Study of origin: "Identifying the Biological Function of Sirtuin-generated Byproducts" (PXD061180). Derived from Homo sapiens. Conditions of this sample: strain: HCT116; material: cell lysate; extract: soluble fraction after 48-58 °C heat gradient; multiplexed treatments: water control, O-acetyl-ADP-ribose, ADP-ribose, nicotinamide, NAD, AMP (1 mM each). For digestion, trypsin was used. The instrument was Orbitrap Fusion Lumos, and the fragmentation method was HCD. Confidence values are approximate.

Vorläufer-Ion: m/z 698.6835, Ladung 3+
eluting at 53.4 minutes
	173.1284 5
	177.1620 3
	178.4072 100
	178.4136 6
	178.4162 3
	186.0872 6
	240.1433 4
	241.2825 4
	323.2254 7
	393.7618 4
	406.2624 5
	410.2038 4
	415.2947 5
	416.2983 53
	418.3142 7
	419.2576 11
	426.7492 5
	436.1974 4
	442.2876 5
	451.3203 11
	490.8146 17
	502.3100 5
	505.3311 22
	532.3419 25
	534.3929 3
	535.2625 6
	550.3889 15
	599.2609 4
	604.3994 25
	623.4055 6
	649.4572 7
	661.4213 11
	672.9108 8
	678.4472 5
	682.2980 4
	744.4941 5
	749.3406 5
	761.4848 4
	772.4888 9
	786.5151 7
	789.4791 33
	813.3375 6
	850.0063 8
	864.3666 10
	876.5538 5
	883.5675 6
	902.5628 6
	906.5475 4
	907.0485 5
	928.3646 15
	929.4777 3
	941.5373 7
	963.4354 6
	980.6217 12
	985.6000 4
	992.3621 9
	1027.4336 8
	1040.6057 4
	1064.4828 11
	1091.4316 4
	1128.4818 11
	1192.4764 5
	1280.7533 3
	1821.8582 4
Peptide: [+304.2071]-TVVGQITVDMM[+15.9949]YGGM[+15.9949]R
Probability: 50%
Other candidates: [+304.2071]-TVVGQITVDM[+15.9949]MYGGM[+15.9949]R - 45%
Positional isomers that this scan does not fully resolve.
Protein's organism: Homo sapiens
Fragment annotation (first sequence):
  436.1974 y4
  599.2609 y5
  992.3621 y8
  1091.4316 y9
  1192.4764 y10
  406.2624 b1
  505.3311 b2
  604.3994 b3
  661.4213 b4
  789.4791 b5
  902.5628 b6
  535.2625 y5-CH4SO
  682.2980 y6-CH4SO
  813.3375 y7-CH4SO
  928.3646 y8-CH4SO
  1027.4336 y9-CH4SO
  1128.4818 y10-CH4SO
  985.6000 b7-H2O
  761.4848 a5